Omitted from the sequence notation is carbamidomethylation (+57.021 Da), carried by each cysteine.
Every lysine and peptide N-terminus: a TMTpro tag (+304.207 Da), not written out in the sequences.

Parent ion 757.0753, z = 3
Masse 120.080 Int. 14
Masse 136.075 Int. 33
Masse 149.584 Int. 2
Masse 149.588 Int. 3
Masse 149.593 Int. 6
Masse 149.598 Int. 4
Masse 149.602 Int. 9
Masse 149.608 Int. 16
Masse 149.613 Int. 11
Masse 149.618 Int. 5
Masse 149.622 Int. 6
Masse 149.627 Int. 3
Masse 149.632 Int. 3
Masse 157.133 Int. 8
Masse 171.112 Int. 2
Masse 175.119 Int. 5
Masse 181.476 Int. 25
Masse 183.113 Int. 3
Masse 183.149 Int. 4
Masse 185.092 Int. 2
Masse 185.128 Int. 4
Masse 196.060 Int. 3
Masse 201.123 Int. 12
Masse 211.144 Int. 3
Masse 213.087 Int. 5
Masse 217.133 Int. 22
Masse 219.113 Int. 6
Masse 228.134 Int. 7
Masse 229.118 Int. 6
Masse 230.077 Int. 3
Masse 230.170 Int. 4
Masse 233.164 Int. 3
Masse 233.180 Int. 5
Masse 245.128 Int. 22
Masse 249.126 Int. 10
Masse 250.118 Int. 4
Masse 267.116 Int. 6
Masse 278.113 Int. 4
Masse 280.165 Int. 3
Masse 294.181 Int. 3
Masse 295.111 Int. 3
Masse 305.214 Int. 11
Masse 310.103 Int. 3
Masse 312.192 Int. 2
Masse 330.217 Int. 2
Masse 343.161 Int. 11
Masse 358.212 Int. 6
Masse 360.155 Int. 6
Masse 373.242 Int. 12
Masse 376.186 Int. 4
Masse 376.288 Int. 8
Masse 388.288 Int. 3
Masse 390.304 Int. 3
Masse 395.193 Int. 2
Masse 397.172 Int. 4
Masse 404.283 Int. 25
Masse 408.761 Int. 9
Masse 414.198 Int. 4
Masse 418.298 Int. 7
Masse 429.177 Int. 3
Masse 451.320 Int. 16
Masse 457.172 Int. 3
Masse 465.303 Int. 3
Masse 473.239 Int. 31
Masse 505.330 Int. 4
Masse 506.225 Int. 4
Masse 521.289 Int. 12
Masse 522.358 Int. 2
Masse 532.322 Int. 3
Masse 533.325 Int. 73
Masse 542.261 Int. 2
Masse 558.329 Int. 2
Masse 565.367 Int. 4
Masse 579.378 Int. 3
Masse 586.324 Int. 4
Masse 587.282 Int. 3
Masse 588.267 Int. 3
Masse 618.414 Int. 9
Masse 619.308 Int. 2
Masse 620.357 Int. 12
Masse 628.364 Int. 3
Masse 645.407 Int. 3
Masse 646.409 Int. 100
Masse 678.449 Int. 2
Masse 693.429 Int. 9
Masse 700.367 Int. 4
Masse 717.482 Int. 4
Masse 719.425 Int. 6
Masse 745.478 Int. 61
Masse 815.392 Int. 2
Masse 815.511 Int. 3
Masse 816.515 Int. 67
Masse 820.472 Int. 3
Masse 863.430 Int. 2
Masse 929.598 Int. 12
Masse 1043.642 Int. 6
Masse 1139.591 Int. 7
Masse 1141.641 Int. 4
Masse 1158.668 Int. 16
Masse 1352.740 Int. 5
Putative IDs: {"VEIVAINDPFIDLNYMV": "99%"}
Mass error: +0.2 ppm | Precursor neutral mass: 2268.204 Da | Stretches of unproven order: P9-Y15, M16-V17
Annotated peaks: immonium F at 120.080 | immonium Y at 136.075 | internal AI-CO at 157.133 | internal VA at 171.112 | internal DP-CO at 185.092 | internal AI at 185.128 | internal ID-CO at 201.123 | internal DP at 213.087 | internal PF-CO at 217.133 | internal IN at 228.134 | internal ID at 229.118 | internal ND at 230.077 | internal PF at 245.128 | y2+ at 249.126 | internal NY-CO at 250.118 | internal YM-CO at 267.116 | internal NY at 278.113 | internal YM at 295.111 | intact tag at 305.214 | internal IND at 343.161 | internal PFI at 358.212 | internal DPF at 360.155 | internal FID at 376.186 | a1+ at 376.288 | b1+ at 404.283 | internal AIND at 414.198 | internal DPFI at 473.239 | a2+ at 505.330 | internal DLNY at 506.225 | b2+ at 533.325 | internal PFIDL at 586.324 | a3+ at 618.414 | b3+ at 646.409 | internal PFIDLN at 700.367 | a4+ at 717.482 | b4+ at 745.478 | b5+ at 816.515 | b6+ at 929.598 | b7+ at 1043.642 | b8-NH3+ at 1141.641 | b8+ at 1158.668

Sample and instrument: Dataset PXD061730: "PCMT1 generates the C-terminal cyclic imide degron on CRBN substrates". Organisms in this study: Homo sapiens and Mus musculus. Sample conditions: run type: fraction series; material: hippocampus; tmt channels: wild type and Crbn knockout mice (4 each); fraction: 14. The protease used was trypsin. Fragmentation by HCD; spectra measured on Orbitrap Eclipse.